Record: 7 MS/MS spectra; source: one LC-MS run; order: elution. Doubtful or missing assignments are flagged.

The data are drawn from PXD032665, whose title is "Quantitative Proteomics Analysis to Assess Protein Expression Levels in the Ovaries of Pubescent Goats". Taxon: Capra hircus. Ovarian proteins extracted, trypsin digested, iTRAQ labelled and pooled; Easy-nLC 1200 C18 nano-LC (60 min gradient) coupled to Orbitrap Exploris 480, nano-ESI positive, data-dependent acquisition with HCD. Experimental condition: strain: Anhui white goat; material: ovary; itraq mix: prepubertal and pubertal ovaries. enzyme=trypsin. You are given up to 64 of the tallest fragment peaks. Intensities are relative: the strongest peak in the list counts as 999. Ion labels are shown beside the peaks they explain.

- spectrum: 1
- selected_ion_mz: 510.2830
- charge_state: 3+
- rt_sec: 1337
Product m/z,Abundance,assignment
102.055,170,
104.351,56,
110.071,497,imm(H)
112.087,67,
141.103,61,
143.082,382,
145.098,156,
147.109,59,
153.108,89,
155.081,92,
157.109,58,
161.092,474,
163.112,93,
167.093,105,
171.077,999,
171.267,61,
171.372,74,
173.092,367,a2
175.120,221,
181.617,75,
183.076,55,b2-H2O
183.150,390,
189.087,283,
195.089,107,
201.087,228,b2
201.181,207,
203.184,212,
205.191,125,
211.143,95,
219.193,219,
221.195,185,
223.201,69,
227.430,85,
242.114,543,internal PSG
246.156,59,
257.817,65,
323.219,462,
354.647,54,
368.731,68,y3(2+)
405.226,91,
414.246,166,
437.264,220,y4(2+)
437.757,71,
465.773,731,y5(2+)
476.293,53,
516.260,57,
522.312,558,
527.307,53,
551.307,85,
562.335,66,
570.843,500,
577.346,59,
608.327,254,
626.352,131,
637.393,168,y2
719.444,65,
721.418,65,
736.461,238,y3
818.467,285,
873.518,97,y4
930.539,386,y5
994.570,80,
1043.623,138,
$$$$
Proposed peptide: [+42.0106]-ASTIPSGHVWK[+304.2054] (doubtful, 35%)

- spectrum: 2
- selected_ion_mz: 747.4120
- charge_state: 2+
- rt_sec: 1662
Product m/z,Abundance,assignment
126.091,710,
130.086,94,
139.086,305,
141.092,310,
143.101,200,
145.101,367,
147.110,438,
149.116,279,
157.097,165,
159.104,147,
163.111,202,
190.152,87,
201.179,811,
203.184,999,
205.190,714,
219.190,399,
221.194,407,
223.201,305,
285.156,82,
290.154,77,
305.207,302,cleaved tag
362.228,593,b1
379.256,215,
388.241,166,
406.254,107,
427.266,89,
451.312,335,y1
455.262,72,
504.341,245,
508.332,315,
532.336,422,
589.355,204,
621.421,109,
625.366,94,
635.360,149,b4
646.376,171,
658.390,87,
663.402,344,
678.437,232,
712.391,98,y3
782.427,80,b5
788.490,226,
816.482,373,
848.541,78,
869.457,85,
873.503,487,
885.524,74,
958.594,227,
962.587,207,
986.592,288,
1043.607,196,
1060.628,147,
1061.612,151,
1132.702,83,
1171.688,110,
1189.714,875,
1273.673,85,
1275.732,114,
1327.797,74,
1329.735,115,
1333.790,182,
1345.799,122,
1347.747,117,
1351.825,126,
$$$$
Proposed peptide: [+304.2054]-GTATFTC[+57.0215]K[+304.2054] (tentative, 40%)

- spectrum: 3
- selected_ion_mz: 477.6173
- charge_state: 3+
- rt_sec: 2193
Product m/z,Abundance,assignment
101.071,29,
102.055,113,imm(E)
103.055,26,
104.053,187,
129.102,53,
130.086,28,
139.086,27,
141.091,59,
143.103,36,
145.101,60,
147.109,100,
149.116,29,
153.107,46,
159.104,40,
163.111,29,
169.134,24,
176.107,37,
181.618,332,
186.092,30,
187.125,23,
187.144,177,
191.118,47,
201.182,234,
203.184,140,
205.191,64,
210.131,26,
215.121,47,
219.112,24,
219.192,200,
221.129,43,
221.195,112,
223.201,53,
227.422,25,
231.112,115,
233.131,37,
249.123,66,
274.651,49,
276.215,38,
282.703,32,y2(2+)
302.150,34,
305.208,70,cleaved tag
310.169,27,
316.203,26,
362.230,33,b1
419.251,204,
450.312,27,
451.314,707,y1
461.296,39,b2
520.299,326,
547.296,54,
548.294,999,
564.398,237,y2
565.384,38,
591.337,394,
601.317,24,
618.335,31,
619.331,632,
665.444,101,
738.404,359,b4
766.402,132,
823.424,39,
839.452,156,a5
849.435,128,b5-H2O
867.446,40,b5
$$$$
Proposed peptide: [+304.2054]-GVNYEIK[+304.2054] (tentative, 60%)

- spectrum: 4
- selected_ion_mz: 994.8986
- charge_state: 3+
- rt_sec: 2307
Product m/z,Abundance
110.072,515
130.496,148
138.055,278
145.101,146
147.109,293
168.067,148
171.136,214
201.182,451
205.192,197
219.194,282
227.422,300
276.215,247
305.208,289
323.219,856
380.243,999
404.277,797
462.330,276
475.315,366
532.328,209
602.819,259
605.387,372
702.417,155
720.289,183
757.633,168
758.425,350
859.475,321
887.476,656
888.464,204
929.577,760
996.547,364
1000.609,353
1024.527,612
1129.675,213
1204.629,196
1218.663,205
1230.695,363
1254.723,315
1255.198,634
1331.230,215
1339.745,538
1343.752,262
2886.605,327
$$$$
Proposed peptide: unidentified

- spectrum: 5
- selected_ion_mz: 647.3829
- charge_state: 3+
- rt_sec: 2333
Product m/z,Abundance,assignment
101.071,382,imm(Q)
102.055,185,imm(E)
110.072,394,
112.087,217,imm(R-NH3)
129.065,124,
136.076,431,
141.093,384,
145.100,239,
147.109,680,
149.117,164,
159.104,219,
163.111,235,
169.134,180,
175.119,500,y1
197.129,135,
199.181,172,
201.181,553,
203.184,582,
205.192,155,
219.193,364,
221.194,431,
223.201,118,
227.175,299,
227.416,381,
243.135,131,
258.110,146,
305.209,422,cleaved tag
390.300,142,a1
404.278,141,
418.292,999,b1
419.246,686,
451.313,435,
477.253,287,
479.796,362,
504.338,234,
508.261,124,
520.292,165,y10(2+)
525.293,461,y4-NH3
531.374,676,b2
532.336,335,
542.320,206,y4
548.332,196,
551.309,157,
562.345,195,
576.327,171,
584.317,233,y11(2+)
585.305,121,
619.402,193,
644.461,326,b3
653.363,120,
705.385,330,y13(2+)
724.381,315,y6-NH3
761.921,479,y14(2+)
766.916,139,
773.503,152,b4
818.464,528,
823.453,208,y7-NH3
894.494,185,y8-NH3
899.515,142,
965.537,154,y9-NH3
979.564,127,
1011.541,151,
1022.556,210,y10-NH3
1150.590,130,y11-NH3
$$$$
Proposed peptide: [+304.2054]-LLLEQGAAVAQPNRR (fairly confident, 85%)

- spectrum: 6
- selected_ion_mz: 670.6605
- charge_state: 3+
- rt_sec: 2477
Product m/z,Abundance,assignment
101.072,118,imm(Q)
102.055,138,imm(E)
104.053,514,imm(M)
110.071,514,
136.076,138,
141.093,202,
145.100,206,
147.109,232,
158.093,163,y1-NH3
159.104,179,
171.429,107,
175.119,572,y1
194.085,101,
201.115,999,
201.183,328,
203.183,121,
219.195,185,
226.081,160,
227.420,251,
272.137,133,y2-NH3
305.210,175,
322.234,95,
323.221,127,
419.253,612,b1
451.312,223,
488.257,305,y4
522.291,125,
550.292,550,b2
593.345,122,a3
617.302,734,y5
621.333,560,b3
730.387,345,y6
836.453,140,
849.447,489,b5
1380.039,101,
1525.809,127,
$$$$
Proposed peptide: [+304.2054]-NMALDMGNEIEAQNR (confident, 98%)

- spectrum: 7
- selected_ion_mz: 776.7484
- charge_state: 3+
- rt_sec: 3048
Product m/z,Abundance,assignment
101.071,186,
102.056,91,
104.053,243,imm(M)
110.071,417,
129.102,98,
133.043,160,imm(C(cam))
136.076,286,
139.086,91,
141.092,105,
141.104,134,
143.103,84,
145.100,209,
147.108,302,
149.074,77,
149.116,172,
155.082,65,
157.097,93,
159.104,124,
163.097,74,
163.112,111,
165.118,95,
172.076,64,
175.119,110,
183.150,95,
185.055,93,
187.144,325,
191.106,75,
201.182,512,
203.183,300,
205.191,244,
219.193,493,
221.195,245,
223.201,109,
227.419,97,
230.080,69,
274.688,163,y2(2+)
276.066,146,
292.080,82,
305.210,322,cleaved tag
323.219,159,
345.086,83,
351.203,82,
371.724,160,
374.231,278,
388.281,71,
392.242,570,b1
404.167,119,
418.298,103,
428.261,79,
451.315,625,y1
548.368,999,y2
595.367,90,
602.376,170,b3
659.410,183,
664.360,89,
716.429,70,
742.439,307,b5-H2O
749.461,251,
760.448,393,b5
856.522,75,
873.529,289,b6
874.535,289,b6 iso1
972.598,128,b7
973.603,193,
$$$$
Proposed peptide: [+304.2054]-SPLGTLVMC[+57.0215]DSSDLPK[+304.2054] (fairly confident, 95%)